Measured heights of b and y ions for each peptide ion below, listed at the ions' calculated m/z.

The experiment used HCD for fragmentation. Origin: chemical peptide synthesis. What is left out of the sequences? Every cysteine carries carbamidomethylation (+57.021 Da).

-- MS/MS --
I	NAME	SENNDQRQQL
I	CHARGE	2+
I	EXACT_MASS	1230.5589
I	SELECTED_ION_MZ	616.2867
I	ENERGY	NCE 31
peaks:
217.082 = 100 "b2",
544.320 = 37 "y4",
672.379 = 78 "y5",
787.406 = 53 "y6",
844.354 = 28 "b7",
901.449 = 61 "y7",
972.413 = 35 "b8",
1015.492 = 87 "y8"

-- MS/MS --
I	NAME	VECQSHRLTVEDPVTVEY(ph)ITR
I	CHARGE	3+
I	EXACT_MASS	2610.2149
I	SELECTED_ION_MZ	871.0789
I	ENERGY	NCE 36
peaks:
175.119 = 19 "y1",
229.118 = 22 "b2",
276.167 = 7 "y2",
389.149 = 9 "b3",
389.251 = 5 "y3",
449.203 = 14 "b7(2+)",
505.745 = 10 "b8(2+)",
556.269 = 24 "b9(2+)",
579.284 = 6 "y9(2+)",
605.803 = 7 "b10(2+)",
632.280 = 22 "y4",
670.325 = 11 "b11(2+)",
727.838 = 40 "b12(2+)",
761.323 = 36 "y5",
776.365 = 8 "b13(2+)",
860.391 = 37 "y6",
897.400 = 5 "b7",
961.439 = 100 "y7",
1060.507 = 22 "y8",
1111.531 = 7 "b9",
1157.560 = 76 "y9",
1192.059 = 5 "y19(2+)",
1210.600 = 4 "b10",
1272.587 = 8 "y10",
1339.642 = 8 "b11",
1401.630 = 4 "y11",
1454.669 = 20 "b12"

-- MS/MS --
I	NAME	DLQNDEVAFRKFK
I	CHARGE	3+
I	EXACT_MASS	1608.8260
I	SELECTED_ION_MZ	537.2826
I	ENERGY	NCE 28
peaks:
147.113 = 17 "y1",
229.118 = 28 "b2",
294.181 = 9 "y2",
357.177 = 4 "b3",
398.745 = 3 "y6(2+)",
422.276 = 1 "y3",
448.279 = 5 "y7(2+)",
471.220 = 1 "b4",
512.801 = 12 "y8(2+)",
570.314 = 15 "y9(2+)",
578.377 = 2 "y4",
627.336 = 88 "y10(2+)",
691.365 = 100 "y11(2+)",
725.446 = 2 "y5",
732.367 = 4 "b12(2+)",
796.483 = 6 "y6",
895.551 = 3 "y7",
1024.594 = 1 "y8"

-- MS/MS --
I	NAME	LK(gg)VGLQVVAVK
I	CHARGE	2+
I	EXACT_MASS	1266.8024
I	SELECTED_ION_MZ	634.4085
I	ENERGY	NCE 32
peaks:
147.113 = 14 "y1",
246.181 = 9 "y2",
317.218 = 16 "y3",
356.229 = 18 "b2",
377.235 = 4 "b6(2+)",
416.287 = 12 "y4",
426.769 = 6 "b7(2+)",
455.298 = 17 "b3",
476.303 = 3 "b8(2+)",
511.821 = 1 "b9(2+)",
512.319 = 3 "b4",
515.355 = 5 "y5",
577.866 = 19 "y10(2+)",
625.403 = 5 "b5",
643.414 = 7 "y6",
753.462 = 7 "b6",
756.498 = 6 "y7",
813.519 = 65 "y8",
852.530 = 11 "b7",
912.588 = 100 "y9",
951.599 = 4 "b8",
1022.636 = 6 "b9",
1121.704 = 2 "b10",
1154.726 = 5 "y10"

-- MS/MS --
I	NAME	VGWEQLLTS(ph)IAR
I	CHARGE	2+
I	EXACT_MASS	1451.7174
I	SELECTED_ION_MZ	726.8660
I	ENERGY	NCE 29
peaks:
175.119 = 49 "y1",
246.156 = 48 "y2",
343.176 = 63 "b3",
359.240 = 24 "y3",
472.219 = 27 "b4",
526.238 = 67 "y4",
600.278 = 29 "b5",
627.286 = 27 "y5",
713.362 = 35 "b6",
740.370 = 100 "y6",
853.454 = 79 "y7",
981.513 = 36 "y8",
1110.555 = 36 "y9"

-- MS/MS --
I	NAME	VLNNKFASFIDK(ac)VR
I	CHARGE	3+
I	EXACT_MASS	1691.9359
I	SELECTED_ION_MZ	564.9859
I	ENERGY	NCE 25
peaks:
175.119 = 4 "y1",
213.160 = 17 "b2",
274.187 = 5 "y2",
280.164 = 2 "y4(2+)",
327.203 = 1 "b3",
336.706 = 15 "y5(2+)",
394.227 = 1 "b7(2+)",
410.240 = 7 "y6(2+)",
437.743 = 3 "b8(2+)",
441.246 = 1 "b4",
444.293 = 11 "y3",
453.756 = 2 "y7(2+)",
511.277 = 5 "b9(2+)",
559.320 = 78 "y4",
567.819 = 1 "b10(2+)",
569.341 = 2 "b5",
625.332 = 1 "b11(2+)",
626.856 = 5 "y10(2+)",
672.404 = 46 "y5",
683.878 = 8 "y11(2+)",
710.385 = 1 "b12(2+)",
716.409 = 3 "b6",
740.899 = 100 "y12(2+)",
787.446 = 8 "b7",
797.441 = 28 "y13(2+)",
819.472 = 12 "y6",
874.478 = 15 "b8",
906.504 = 12 "y7",
977.541 = 6 "y8",
1021.547 = 22 "b9",
1124.610 = 7 "y9",
1134.631 = 1 "b10"

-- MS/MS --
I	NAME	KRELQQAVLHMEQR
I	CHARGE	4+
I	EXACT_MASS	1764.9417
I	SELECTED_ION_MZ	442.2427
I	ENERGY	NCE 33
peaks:
143.105 = 1 "b2(2+)",
175.119 = 34 "y1",
207.627 = 3 "b3(2+)",
264.169 = 14 "b4(2+)",
282.134 = 5 "y4(2+)",
285.203 = 3 "b2",
303.178 = 56 "y2",
328.198 = 11 "b5(2+)",
350.663 = 91 "y5(2+)",
392.227 = 6 "b6(2+)",
401.903 = 5 "b10(3+)",
407.205 = 42 "y6(2+)",
427.746 = 18 "b7(2+)",
432.220 = 48 "y3",
456.740 = 18 "y7(2+)",
477.280 = 18 "b8(2+)",
492.258 = 38 "y8(2+)",
527.330 = 12 "b4",
531.284 = 2 "b13(3+)",
533.822 = 6 "b9(2+)",
546.623 = 5 "y13(3+)",
556.287 = 7 "y9(2+)",
563.261 = 100 "y4",
602.352 = 5 "b10(2+)",
655.389 = 10 "b5",
700.320 = 45 "y5",
783.447 = 2 "b6",
813.404 = 20 "y6",
854.484 = 2 "b7",
912.472 = 5 "y7",
953.553 = 3 "b8",
983.509 = 2 "y8",
1066.637 = 2 "b9"

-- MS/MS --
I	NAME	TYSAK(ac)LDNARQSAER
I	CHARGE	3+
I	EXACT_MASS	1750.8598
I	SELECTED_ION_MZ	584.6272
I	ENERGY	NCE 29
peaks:
175.119 = 2 "y1",
265.118 = 7 "b2",
352.150 = 2 "b3",
466.239 = 6 "y8(2+)",
523.752 = 5 "y9(2+)",
580.294 = 12 "y10(2+)",
665.347 = 12 "y11(2+)",
700.866 = 17 "y12(2+)",
744.382 = 100 "y13(2+)",
825.913 = 5 "y14(2+)"

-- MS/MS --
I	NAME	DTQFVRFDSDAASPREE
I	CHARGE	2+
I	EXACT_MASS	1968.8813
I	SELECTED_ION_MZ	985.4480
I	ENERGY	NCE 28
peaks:
148.060 = 1 "y1",
345.140 = 3 "b3",
492.209 = 3 "b4",
530.257 = 7 "y4",
591.277 = 2 "b5",
617.289 = 4 "y5",
688.326 = 2 "y6",
739.847 = 1 "y13(2+)",
747.378 = 4 "b6",
759.363 = 45 "y7",
847.400 = 8 "b15(2+)",
874.390 = 2 "y8",
877.411 = 2 "y15(2+)",
894.447 = 3 "b7",
911.921 = 11 "b16(2+)",
927.935 = 100 "y16(2+)",
961.422 = 29 "y9",
1009.474 = 28 "b8",
1076.449 = 2 "y10",
1096.506 = 3 "b9",
1211.533 = 37 "b10",
1223.517 = 4 "y11",
1353.607 = 4 "b12",
1440.639 = 6 "b13"

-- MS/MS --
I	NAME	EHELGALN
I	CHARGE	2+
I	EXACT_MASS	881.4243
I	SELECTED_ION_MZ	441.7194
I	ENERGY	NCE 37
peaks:
133.061 = 100 "y1",
246.145 = 7 "y2",
267.109 = 47 "b2",
396.151 = 45 "b3",
509.235 = 6 "b4",
566.257 = 20 "b5",
637.294 = 33 "b6",
750.378 = 2 "b7"

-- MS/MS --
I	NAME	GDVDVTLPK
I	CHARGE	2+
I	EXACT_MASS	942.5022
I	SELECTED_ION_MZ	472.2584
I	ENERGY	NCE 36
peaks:
147.113 = 9 "y1",
173.056 = 10 "b2",
244.166 = 100 "y2",
272.124 = 5 "b3",
357.250 = 11 "y3",
387.151 = 4 "b4",
458.297 = 11 "y4",
557.366 = 14 "y5",
672.393 = 32 "y6",
771.461 = 4 "y7"